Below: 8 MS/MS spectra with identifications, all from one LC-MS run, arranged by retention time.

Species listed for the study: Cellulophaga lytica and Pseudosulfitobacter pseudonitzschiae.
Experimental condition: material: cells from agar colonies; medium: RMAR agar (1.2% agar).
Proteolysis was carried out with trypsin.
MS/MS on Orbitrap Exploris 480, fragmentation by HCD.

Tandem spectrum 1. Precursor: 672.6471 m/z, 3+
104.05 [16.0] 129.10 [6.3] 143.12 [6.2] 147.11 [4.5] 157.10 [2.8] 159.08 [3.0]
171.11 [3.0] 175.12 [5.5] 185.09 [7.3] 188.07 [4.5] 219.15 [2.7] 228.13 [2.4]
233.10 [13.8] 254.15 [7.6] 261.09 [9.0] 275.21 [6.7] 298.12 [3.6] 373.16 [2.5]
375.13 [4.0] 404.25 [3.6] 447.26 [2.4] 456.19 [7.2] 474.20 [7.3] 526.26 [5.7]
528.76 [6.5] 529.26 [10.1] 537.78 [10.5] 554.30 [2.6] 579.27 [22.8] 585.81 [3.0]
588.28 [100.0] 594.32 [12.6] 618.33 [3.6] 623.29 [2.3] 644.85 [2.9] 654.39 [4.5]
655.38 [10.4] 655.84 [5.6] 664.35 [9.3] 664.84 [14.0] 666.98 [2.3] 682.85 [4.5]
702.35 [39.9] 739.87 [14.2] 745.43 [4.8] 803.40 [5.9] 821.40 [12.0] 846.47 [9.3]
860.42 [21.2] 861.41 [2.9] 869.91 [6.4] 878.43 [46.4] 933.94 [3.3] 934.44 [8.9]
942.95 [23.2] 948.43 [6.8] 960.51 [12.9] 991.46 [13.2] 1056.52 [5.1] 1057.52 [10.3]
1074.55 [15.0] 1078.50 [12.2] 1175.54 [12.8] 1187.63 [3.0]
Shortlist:
* MENYNEQYRNEKLER (confidence 99%)
Calculated mass: 2014.9167 Da | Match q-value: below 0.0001 | Measured neutral mass: 2014.919 Da
Marked peaks:
104.05 [16.0](immonium M) 129.10 [6.3](unassigned) 143.12 [6.2](unassigned) 147.11 [4.5](unassigned) 157.10 [2.8](unassigned) 159.08 [3.0](unassigned)
171.11 [3.0](unassigned) 175.12 [5.5](y1+) 185.09 [7.3](unassigned) 188.07 [4.5](unassigned) 219.15 [2.7](unassigned) 228.13 [2.4](unassigned)
233.10 [13.8](a2+) 254.15 [7.6](unassigned) 261.09 [9.0](b2+) 275.21 [6.7](unassigned) 298.12 [3.6](unassigned) 373.16 [2.5](unassigned)
375.13 [4.0](b3+) 404.25 [3.6](unassigned) 447.26 [2.4](unassigned) 456.19 [7.2](unassigned) 474.20 [7.3](unassigned) 526.26 [5.7](unassigned)
528.76 [6.5](unassigned) 529.26 [10.1](unassigned) 537.78 [10.5](unassigned) 554.30 [2.6](y8++) 579.27 [22.8](unassigned) 585.81 [3.0](unassigned)
588.28 [100.0](unassigned) 594.32 [12.6](unassigned) 618.33 [3.6](y9++) 623.29 [2.3](unassigned) 644.85 [2.9](unassigned) 654.39 [4.5](unassigned)
655.38 [10.4](unassigned) 655.84 [5.6](unassigned) 664.35 [9.3](unassigned) 664.84 [14.0](unassigned) 666.98 [2.3](prec-NH3+++) 682.85 [4.5](y10++)
702.35 [39.9](unassigned) 739.87 [14.2](y11++) 745.43 [4.8](unassigned) 803.40 [5.9](unassigned) 821.40 [12.0](y12++) 846.47 [9.3](unassigned)
860.42 [21.2](unassigned) 861.41 [2.9](unassigned) 869.91 [6.4](y13-NH3++) 878.43 [46.4](y13++) 933.94 [3.3](y14-H2O++) 934.44 [8.9](y14-NH3++)
942.95 [23.2](y14++) 948.43 [6.8](unassigned) 960.51 [12.9](unassigned) 991.46 [13.2](unassigned) 1056.52 [5.1](unassigned) 1057.52 [10.3](unassigned)
1074.55 [15.0](unassigned) 1078.50 [12.2](unassigned) 1175.54 [12.8](unassigned) 1187.63 [3.0](unassigned)
Likely also present: AVPSMGTPTTGGNR, 2+, precursor 673.33. Ions: 171.11 is b2+, 702.35 is y7+, 803.40 is y8+, 860.42 is y9+, 991.46 is y10+, 1078.50 is y11+, 1175.54 is y12+

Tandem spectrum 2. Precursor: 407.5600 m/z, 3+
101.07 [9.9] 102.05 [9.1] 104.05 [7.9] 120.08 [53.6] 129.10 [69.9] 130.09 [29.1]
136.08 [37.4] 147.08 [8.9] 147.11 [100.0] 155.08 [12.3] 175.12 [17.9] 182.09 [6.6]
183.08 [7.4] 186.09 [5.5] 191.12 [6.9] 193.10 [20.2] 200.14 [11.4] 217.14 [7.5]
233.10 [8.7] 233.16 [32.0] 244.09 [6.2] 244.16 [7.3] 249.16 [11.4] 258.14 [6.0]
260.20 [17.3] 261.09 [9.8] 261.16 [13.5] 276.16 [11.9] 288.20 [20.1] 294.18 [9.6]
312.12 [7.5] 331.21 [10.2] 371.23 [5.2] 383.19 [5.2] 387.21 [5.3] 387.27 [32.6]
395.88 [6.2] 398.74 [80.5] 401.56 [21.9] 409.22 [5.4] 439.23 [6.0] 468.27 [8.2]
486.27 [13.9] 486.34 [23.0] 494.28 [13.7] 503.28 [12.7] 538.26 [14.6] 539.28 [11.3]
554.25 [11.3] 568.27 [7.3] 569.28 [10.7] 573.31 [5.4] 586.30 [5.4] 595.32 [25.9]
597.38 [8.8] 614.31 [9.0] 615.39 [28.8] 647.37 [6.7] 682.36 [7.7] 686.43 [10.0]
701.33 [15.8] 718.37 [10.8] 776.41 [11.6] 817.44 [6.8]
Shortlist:
* QFKVSQDQIK (confidence 99%)
Calculated mass: 1219.6561 Da | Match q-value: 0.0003 | Measured neutral mass: 1219.658 Da
Marked peaks:
101.07 [9.9](a1+) 102.05 [9.1](unassigned) 104.05 [7.9](unassigned) 120.08 [53.6](immonium F) 129.10 [69.9](y1-H2O+) 130.09 [29.1](y1-NH3+)
136.08 [37.4](unassigned) 147.08 [8.9](unassigned) 147.11 [100.0](y1+) 155.08 [12.3](unassigned) 175.12 [17.9](unassigned) 182.09 [6.6](unassigned)
183.08 [7.4](unassigned) 186.09 [5.5](unassigned) 191.12 [6.9](unassigned) 193.10 [20.2](unassigned) 200.14 [11.4](unassigned) 217.14 [7.5](unassigned)
233.10 [8.7](unassigned) 233.16 [32.0](unassigned) 244.09 [6.2](unassigned) 244.16 [7.3](unassigned) 249.16 [11.4](unassigned) 258.14 [6.0](unassigned)
260.20 [17.3](y2+) 261.09 [9.8](unassigned) 261.16 [13.5](unassigned) 276.16 [11.9](unassigned) 288.20 [20.1](unassigned) 294.18 [9.6](unassigned)
312.12 [7.5](unassigned) 331.21 [10.2](unassigned) 371.23 [5.2](y3-NH3+) 383.19 [5.2](unassigned) 387.21 [5.3](b3-NH3+) 387.27 [32.6](unassigned)
395.88 [6.2](unassigned) 398.74 [80.5](unassigned) 401.56 [21.9](prec-H2O+++) 409.22 [5.4](y7++) 439.23 [6.0](unassigned) 468.27 [8.2](unassigned)
486.27 [13.9](b4-NH3+) 486.34 [23.0](unassigned) 494.28 [13.7](unassigned) 503.28 [12.7](y4+) 538.26 [14.6](unassigned) 539.28 [11.3](unassigned)
554.25 [11.3](unassigned) 568.27 [7.3](unassigned) 569.28 [10.7](unassigned) 573.31 [5.4](unassigned) 586.30 [5.4](unassigned) 595.32 [25.9](unassigned)
597.38 [8.8](unassigned) 614.31 [9.0](y5-NH3+) 615.39 [28.8](unassigned) 647.37 [6.7](unassigned) 682.36 [7.7](unassigned) 686.43 [10.0](unassigned)
701.33 [15.8](unassigned) 718.37 [10.8](y6+) 776.41 [11.6](unassigned) 817.44 [6.8](y7+)

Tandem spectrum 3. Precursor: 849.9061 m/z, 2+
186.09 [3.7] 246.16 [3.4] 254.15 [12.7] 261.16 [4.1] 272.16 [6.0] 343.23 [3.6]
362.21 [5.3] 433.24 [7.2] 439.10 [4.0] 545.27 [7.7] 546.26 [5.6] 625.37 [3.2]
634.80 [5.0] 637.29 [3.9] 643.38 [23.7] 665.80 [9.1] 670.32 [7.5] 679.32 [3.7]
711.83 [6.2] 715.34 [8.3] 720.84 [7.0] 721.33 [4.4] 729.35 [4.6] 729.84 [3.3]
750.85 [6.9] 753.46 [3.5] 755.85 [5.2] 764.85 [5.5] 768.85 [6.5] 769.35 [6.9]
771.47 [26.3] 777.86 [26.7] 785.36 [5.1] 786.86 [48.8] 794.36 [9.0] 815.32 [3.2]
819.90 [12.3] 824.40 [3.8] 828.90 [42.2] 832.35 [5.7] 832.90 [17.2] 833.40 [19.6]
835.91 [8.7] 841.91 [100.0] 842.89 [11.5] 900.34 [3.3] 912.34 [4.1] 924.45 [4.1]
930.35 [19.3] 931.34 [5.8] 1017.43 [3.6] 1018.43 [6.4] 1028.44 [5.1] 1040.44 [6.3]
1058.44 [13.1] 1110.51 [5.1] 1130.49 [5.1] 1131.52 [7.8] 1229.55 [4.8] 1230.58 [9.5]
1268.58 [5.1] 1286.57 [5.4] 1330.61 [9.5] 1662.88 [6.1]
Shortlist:
* ANANVVINENDPSDAR (confidence 90%)
Calculated mass: 1697.7969 Da | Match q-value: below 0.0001 | Measured neutral mass: 1697.798 Da
Marked peaks:
186.09 [3.7](b2+) 246.16 [3.4](y2+) 254.15 [12.7](unassigned) 261.16 [4.1](unassigned) 272.16 [6.0](unassigned) 343.23 [3.6](unassigned)
362.21 [5.3](unassigned) 433.24 [7.2](unassigned) 439.10 [4.0](unassigned) 545.27 [7.7](y5+) 546.26 [5.6](unassigned) 625.37 [3.2](unassigned)
634.80 [5.0](unassigned) 637.29 [3.9](unassigned) 643.38 [23.7](unassigned) 665.80 [9.1](unassigned) 670.32 [7.5](unassigned) 679.32 [3.7](unassigned)
711.83 [6.2](unassigned) 715.34 [8.3](unassigned) 720.84 [7.0](unassigned) 721.33 [4.4](unassigned) 729.35 [4.6](unassigned) 729.84 [3.3](unassigned)
750.85 [6.9](unassigned) 753.46 [3.5](unassigned) 755.85 [5.2](unassigned) 764.85 [5.5](unassigned) 768.85 [6.5](unassigned) 769.35 [6.9](unassigned)
771.47 [26.3](unassigned) 777.86 [26.7](unassigned) 785.36 [5.1](unassigned) 786.86 [48.8](unassigned) 794.36 [9.0](unassigned) 815.32 [3.2](unassigned)
819.90 [12.3](unassigned) 824.40 [3.8](unassigned) 828.90 [42.2](unassigned) 832.35 [5.7](unassigned) 832.90 [17.2](unassigned) 833.40 [19.6](unassigned)
835.91 [8.7](unassigned) 841.91 [100.0](unassigned) 842.89 [11.5](unassigned) 900.34 [3.3](unassigned) 912.34 [4.1](unassigned) 924.45 [4.1](unassigned)
930.35 [19.3](unassigned) 931.34 [5.8](unassigned) 1017.43 [3.6](y9+) 1018.43 [6.4](unassigned) 1028.44 [5.1](unassigned) 1040.44 [6.3](unassigned)
1058.44 [13.1](unassigned) 1110.51 [5.1](unassigned) 1130.49 [5.1](y10+) 1131.52 [7.8](unassigned) 1229.55 [4.8](y11+) 1230.58 [9.5](unassigned)
1268.58 [5.1](unassigned) 1286.57 [5.4](unassigned) 1330.61 [9.5](unassigned) 1662.88 [6.1](unassigned)

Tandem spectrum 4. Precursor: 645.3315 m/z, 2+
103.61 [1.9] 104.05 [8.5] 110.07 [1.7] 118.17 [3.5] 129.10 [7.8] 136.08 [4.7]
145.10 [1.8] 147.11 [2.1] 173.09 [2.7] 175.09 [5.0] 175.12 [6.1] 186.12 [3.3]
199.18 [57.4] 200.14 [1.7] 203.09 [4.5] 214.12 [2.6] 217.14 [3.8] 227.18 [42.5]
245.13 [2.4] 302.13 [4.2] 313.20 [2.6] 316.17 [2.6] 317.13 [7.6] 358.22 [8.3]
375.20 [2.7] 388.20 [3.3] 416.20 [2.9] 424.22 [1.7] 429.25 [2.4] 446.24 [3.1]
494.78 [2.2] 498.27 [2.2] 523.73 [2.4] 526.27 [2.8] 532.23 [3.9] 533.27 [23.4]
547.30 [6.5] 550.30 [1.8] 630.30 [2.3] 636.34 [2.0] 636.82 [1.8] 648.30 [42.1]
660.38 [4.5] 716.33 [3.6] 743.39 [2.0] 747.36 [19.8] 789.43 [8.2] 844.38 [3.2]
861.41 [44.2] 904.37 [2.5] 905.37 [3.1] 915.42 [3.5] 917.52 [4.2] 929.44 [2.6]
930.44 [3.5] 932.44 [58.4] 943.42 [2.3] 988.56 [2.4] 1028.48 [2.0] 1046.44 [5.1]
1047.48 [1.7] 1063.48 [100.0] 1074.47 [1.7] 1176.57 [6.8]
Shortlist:
* IIMANVDSAAER (confidence 99%)
Calculated mass: 1288.6445 Da | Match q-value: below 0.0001 | Measured neutral mass: 1288.648 Da
Marked peaks:
103.61 [1.9](unassigned) 104.05 [8.5](immonium M) 110.07 [1.7](unassigned) 118.17 [3.5](unassigned) 129.10 [7.8](unassigned) 136.08 [4.7](unassigned)
145.10 [1.8](unassigned) 147.11 [2.1](unassigned) 173.09 [2.7](unassigned) 175.09 [5.0](int. MA-CO) 175.12 [6.1](y1+) 186.12 [3.3](int. NV-CO)
199.18 [57.4](a2+) 200.14 [1.7](unassigned) 203.09 [4.5](int. MA) 214.12 [2.6](int. NV) 217.14 [3.8](int. IM-CO) 227.18 [42.5](b2+)
245.13 [2.4](int. IM) 302.13 [4.2](int. VDS) 313.20 [2.6](unassigned) 316.17 [2.6](int. IMA) 317.13 [7.6](int. MAN) 358.22 [8.3](b3+)
375.20 [2.7](y3+) 388.20 [3.3](unassigned) 416.20 [2.9](int. MANV) 424.22 [1.7](unassigned) 429.25 [2.4](b4+) 446.24 [3.1](y4+)
494.78 [2.2](unassigned) 498.27 [2.2](unassigned) 523.73 [2.4](y10-NH3++) 526.27 [2.8](b5-NH3+) 532.23 [3.9](unassigned) 533.27 [23.4](y5+)
547.30 [6.5](unassigned) 550.30 [1.8](unassigned) 630.30 [2.3](unassigned) 636.34 [2.0](unassigned) 636.82 [1.8](prec-NH3++) 648.30 [42.1](y6+)
660.38 [4.5](unassigned) 716.33 [3.6](unassigned) 743.39 [2.0](unassigned) 747.36 [19.8](y7+) 789.43 [8.2](unassigned) 844.38 [3.2](y8-NH3+)
861.41 [44.2](y8+) 904.37 [2.5](unassigned) 905.37 [3.1](unassigned) 915.42 [3.5](y9-NH3+) 917.52 [4.2](unassigned) 929.44 [2.6](unassigned)
930.44 [3.5](unassigned) 932.44 [58.4](y9+) 943.42 [2.3](unassigned) 988.56 [2.4](unassigned) 1028.48 [2.0](unassigned) 1046.44 [5.1](unassigned)
1047.48 [1.7](unassigned) 1063.48 [100.0](y10+) 1074.47 [1.7](unassigned) 1176.57 [6.8](y11+)

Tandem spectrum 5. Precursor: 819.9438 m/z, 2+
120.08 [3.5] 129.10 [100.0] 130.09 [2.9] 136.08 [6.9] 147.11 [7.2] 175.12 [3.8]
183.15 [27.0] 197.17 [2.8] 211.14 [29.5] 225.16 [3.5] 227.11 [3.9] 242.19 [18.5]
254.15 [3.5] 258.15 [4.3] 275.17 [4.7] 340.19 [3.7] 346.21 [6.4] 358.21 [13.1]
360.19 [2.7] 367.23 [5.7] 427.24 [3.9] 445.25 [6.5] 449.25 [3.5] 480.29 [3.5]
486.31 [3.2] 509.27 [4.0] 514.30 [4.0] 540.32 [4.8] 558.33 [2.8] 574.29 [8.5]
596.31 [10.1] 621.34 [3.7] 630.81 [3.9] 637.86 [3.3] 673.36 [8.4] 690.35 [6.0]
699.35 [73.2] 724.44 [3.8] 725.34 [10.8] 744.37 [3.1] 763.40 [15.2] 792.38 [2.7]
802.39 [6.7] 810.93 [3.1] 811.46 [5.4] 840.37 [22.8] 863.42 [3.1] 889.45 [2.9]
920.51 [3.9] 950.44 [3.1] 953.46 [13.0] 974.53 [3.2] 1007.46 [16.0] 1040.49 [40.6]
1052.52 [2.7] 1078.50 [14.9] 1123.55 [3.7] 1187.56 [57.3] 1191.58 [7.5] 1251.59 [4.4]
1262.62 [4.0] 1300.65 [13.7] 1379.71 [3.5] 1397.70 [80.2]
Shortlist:
* LKPLFSIDESYAQK (confidence 99%)
Calculated mass: 1637.8665 Da | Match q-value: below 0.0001 | Measured neutral mass: 1637.873 Da
Marked peaks:
120.08 [3.5](immonium F) 129.10 [100.0](y1-H2O+) 130.09 [2.9](y1-NH3+) 136.08 [6.9](immonium Y) 147.11 [7.2](y1+) 175.12 [3.8](unassigned)
183.15 [27.0](int. PL-CO) 197.17 [2.8](unassigned) 211.14 [29.5](int. PL) 225.16 [3.5](b2-NH3+) 227.11 [3.9](unassigned) 242.19 [18.5](b2+)
254.15 [3.5](unassigned) 258.15 [4.3](y2-NH3+) 275.17 [4.7](y2+) 340.19 [3.7](unassigned) 346.21 [6.4](y3+) 358.21 [13.1](int. PLF)
360.19 [2.7](unassigned) 367.23 [5.7](unassigned) 427.24 [3.9](unassigned) 445.25 [6.5](int. PLFS) 449.25 [3.5](unassigned) 480.29 [3.5](unassigned)
486.31 [3.2](unassigned) 509.27 [4.0](y4+) 514.30 [4.0](unassigned) 540.32 [4.8](unassigned) 558.33 [2.8](int. PLFSI) 574.29 [8.5](unassigned)
596.31 [10.1](y5+) 621.34 [3.7](unassigned) 630.81 [3.9](unassigned) 637.86 [3.3](unassigned) 673.36 [8.4](int. PLFSID) 690.35 [6.0](y12-H2O++)
699.35 [73.2](y12++) 724.44 [3.8](unassigned) 725.34 [10.8](y6+) 744.37 [3.1](unassigned) 763.40 [15.2](y13++) 792.38 [2.7](unassigned)
802.39 [6.7](unassigned) 810.93 [3.1](prec-H2O++) 811.46 [5.4](unassigned) 840.37 [22.8](y7+) 863.42 [3.1](unassigned) 889.45 [2.9](unassigned)
920.51 [3.9](unassigned) 950.44 [3.1](unassigned) 953.46 [13.0](y8+) 974.53 [3.2](unassigned) 1007.46 [16.0](unassigned) 1040.49 [40.6](y9+)
1052.52 [2.7](unassigned) 1078.50 [14.9](unassigned) 1123.55 [3.7](unassigned) 1187.56 [57.3](y10+) 1191.58 [7.5](unassigned) 1251.59 [4.4](unassigned)
1262.62 [4.0](unassigned) 1300.65 [13.7](y11+) 1379.71 [3.5](unassigned) 1397.70 [80.2](y12+)

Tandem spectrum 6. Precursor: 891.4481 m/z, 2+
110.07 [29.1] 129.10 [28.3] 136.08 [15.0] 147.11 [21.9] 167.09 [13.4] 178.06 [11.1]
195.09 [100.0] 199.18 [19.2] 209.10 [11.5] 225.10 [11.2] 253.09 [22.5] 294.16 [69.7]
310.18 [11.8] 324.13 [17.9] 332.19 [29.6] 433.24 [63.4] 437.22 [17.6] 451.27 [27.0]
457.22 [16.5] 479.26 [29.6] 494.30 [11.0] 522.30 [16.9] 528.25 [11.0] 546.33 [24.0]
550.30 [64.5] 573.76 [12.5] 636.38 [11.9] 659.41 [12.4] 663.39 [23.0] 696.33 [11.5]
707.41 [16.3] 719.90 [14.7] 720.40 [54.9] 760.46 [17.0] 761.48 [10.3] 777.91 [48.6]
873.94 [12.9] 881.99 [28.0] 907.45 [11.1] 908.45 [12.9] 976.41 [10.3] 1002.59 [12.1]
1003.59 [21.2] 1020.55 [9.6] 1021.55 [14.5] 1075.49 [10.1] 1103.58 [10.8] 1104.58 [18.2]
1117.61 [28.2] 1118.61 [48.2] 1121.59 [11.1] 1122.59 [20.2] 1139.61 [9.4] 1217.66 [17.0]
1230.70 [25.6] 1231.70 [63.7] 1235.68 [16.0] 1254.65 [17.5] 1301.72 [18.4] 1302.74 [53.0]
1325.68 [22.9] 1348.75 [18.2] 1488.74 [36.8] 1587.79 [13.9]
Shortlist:
* GHVYADDFAVAAAALYK (confidence 99%)
Calculated mass: 1780.8784 Da | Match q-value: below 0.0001 | Measured neutral mass: 1780.882 Da
Marked peaks:
110.07 [29.1](immonium H) 129.10 [28.3](y1-H2O+) 136.08 [15.0](immonium Y) 147.11 [21.9](y1+) 167.09 [13.4](a2+) 178.06 [11.1](unassigned)
195.09 [100.0](b2+) 199.18 [19.2](unassigned) 209.10 [11.5](unassigned) 225.10 [11.2](unassigned) 253.09 [22.5](unassigned) 294.16 [69.7](b3+)
310.18 [11.8](y2+) 324.13 [17.9](unassigned) 332.19 [29.6](unassigned) 433.24 [63.4](unassigned) 437.22 [17.6](unassigned) 451.27 [27.0](unassigned)
457.22 [16.5](b4+) 479.26 [29.6](unassigned) 494.30 [11.0](y4+) 522.30 [16.9](unassigned) 528.25 [11.0](b5+) 546.33 [24.0](unassigned)
550.30 [64.5](unassigned) 573.76 [12.5](b11++) 636.38 [11.9](y6+) 659.41 [12.4](unassigned) 663.39 [23.0](unassigned) 696.33 [11.5](unassigned)
707.41 [16.3](y7+) 719.90 [14.7](unassigned) 720.40 [54.9](unassigned) 760.46 [17.0](unassigned) 761.48 [10.3](unassigned) 777.91 [48.6](unassigned)
873.94 [12.9](unassigned) 881.99 [28.0](unassigned) 907.45 [11.1](unassigned) 908.45 [12.9](unassigned) 976.41 [10.3](b9+) 1002.59 [12.1](unassigned)
1003.59 [21.2](unassigned) 1020.55 [9.6](unassigned) 1021.55 [14.5](unassigned) 1075.49 [10.1](b10+) 1103.58 [10.8](unassigned) 1104.58 [18.2](unassigned)
1117.61 [28.2](unassigned) 1118.61 [48.2](unassigned) 1121.59 [11.1](y11-H2O+) 1122.59 [20.2](y11-NH3+) 1139.61 [9.4](y11+) 1217.66 [17.0](unassigned)
1230.70 [25.6](unassigned) 1231.70 [63.7](unassigned) 1235.68 [16.0](unassigned) 1254.65 [17.5](y12+) 1301.72 [18.4](unassigned) 1302.74 [53.0](unassigned)
1325.68 [22.9](y13+) 1348.75 [18.2](unassigned) 1488.74 [36.8](y14+) 1587.79 [13.9](y15+)
Likely also present: LIDHAIDELTLITGQK, 2+, precursor 890.50. Ions: 332.19 is y3+, 433.24 is y4+, 479.26 is b4+, 546.33 is y5+, 550.30 is b5+, 659.41 is y6+, 663.39 is b6+, 907.45 is b8+, 1117.61 is y10+, 1230.70 is y11+, 1301.72 is y12+

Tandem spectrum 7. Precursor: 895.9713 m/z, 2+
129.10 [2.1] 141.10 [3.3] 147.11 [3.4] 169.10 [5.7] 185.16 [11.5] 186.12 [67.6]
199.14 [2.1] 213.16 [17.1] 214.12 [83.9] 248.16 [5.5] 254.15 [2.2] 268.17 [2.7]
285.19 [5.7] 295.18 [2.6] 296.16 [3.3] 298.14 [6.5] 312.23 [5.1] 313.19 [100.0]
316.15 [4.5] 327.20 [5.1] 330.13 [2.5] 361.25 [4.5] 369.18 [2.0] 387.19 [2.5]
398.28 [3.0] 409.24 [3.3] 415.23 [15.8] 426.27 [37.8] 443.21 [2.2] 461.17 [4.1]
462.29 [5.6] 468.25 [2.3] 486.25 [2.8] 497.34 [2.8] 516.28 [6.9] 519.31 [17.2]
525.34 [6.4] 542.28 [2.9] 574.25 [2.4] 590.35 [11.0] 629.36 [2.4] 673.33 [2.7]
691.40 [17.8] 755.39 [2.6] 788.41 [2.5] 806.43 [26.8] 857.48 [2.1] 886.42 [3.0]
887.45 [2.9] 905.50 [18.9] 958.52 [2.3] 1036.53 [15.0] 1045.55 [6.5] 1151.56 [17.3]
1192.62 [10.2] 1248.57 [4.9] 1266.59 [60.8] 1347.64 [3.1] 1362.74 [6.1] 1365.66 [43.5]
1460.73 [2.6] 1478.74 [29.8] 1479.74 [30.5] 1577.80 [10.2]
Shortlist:
* NVVLVDDMVDTAGTLTK (confidence 90%)
Calculated mass: 1789.9132 Da | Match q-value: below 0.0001 | Measured neutral mass: 1789.928 Da
Marked peaks:
129.10 [2.1](y1-H2O+) 141.10 [3.3](unassigned) 147.11 [3.4](y1+) 169.10 [5.7](unassigned) 185.16 [11.5](int. VL-CO) 186.12 [67.6](a2+)
199.14 [2.1](int. VV) 213.16 [17.1](int. VL) 214.12 [83.9](b2+) 248.16 [5.5](y2+) 254.15 [2.2](unassigned) 268.17 [2.7](unassigned)
285.19 [5.7](a3+) 295.18 [2.6](b3-H2O+) 296.16 [3.3](b3-NH3+) 298.14 [6.5](int. VDT-H2O) 312.23 [5.1](int. VVL) 313.19 [100.0](b3+)
316.15 [4.5](int. VDT) 327.20 [5.1](unassigned) 330.13 [2.5](int. VDD) 361.25 [4.5](y3+) 369.18 [2.0](unassigned) 387.19 [2.5](int. VDTA)
398.28 [3.0](a4+) 409.24 [3.3](b4-NH3+) 415.23 [15.8](unassigned) 426.27 [37.8](b4+) 443.21 [2.2](int. LVDD) 461.17 [4.1](int. VDDM)
462.29 [5.6](y4+) 468.25 [2.3](unassigned) 486.25 [2.8](unassigned) 497.34 [2.8](a5+) 516.28 [6.9](unassigned) 519.31 [17.2](y5+)
525.34 [6.4](b5+) 542.28 [2.9](unassigned) 574.25 [2.4](unassigned) 590.35 [11.0](y6+) 629.36 [2.4](unassigned) 673.33 [2.7](unassigned)
691.40 [17.8](y7+) 755.39 [2.6](b7+) 788.41 [2.5](unassigned) 806.43 [26.8](y8+) 857.48 [2.1](unassigned) 886.42 [3.0](unassigned)
887.45 [2.9](prec-NH3++) 905.50 [18.9](y9+) 958.52 [2.3](unassigned) 1036.53 [15.0](y10+) 1045.55 [6.5](unassigned) 1151.56 [17.3](y11+)
1192.62 [10.2](unassigned) 1248.57 [4.9](y12-H2O+) 1266.59 [60.8](y12+) 1347.64 [3.1](y13-H2O+) 1362.74 [6.1](unassigned) 1365.66 [43.5](y13+)
1460.73 [2.6](y14-H2O+) 1478.74 [29.8](y14+) 1479.74 [30.5](y14+ iso1) 1577.80 [10.2](y15+)

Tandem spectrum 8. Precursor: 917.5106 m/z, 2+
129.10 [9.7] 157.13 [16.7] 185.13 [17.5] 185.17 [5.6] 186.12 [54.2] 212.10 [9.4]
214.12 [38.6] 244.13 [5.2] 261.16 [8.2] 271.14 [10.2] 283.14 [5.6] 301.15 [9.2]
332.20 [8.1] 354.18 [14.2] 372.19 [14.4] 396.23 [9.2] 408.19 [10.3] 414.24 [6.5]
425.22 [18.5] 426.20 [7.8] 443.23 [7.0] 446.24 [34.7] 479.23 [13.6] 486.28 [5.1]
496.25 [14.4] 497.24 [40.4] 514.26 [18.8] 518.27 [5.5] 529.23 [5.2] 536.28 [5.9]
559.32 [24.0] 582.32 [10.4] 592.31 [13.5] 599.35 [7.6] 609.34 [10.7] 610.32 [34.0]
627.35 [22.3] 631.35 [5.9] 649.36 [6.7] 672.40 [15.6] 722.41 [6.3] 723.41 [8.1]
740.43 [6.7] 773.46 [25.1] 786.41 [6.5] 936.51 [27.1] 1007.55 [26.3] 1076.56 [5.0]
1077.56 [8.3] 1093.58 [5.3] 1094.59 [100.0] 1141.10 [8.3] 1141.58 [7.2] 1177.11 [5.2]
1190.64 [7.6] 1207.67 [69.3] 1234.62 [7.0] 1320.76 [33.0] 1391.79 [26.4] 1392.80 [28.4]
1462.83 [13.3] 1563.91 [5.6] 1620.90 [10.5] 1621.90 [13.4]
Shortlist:
* NVGTAALISAYTLLNANK (confidence 99%)
Calculated mass: 1832.9996 Da | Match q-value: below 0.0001 | Measured neutral mass: 1833.007 Da
Marked peaks:
129.10 [9.7](y1-H2O+) 157.13 [16.7](int. AL-CO) 185.13 [17.5](int. AL) 185.17 [5.6](unassigned) 186.12 [54.2](a2+) 212.10 [9.4](unassigned)
214.12 [38.6](b2+) 244.13 [5.2](y2-NH3+) 261.16 [8.2](y2+) 271.14 [10.2](b3+) 283.14 [5.6](unassigned) 301.15 [9.2](int. GTAA)
332.20 [8.1](y3+) 354.18 [14.2](b4-H2O+) 372.19 [14.4](b4+) 396.23 [9.2](unassigned) 408.19 [10.3](unassigned) 414.24 [6.5](unassigned)
425.22 [18.5](b5-H2O+) 426.20 [7.8](b5-NH3+) 443.23 [7.0](b5+) 446.24 [34.7](y4+) 479.23 [13.6](unassigned) 486.28 [5.1](unassigned)
496.25 [14.4](b6-H2O+) 497.24 [40.4](b6-NH3+) 514.26 [18.8](b6+) 518.27 [5.5](unassigned) 529.23 [5.2](unassigned) 536.28 [5.9](unassigned)
559.32 [24.0](y5+) 582.32 [10.4](unassigned) 592.31 [13.5](unassigned) 599.35 [7.6](unassigned) 609.34 [10.7](b7-H2O+) 610.32 [34.0](b7-NH3+)
627.35 [22.3](b7+) 631.35 [5.9](unassigned) 649.36 [6.7](unassigned) 672.40 [15.6](y6+) 722.41 [6.3](unassigned) 723.41 [8.1](unassigned)
740.43 [6.7](b8+) 773.46 [25.1](y7+) 786.41 [6.5](unassigned) 936.51 [27.1](y8+) 1007.55 [26.3](y9+) 1076.56 [5.0](unassigned)
1077.56 [8.3](y10-NH3+) 1093.58 [5.3](unassigned) 1094.59 [100.0](y10+) 1141.10 [8.3](unassigned) 1141.58 [7.2](unassigned) 1177.11 [5.2](unassigned)
1190.64 [7.6](y11-NH3+) 1207.67 [69.3](y11+) 1234.62 [7.0](unassigned) 1320.76 [33.0](y12+) 1391.79 [26.4](y13+) 1392.80 [28.4](y13+ iso1)
1462.83 [13.3](y14+) 1563.91 [5.6](unassigned) 1620.90 [10.5](y16+) 1621.90 [13.4](y16+ iso1)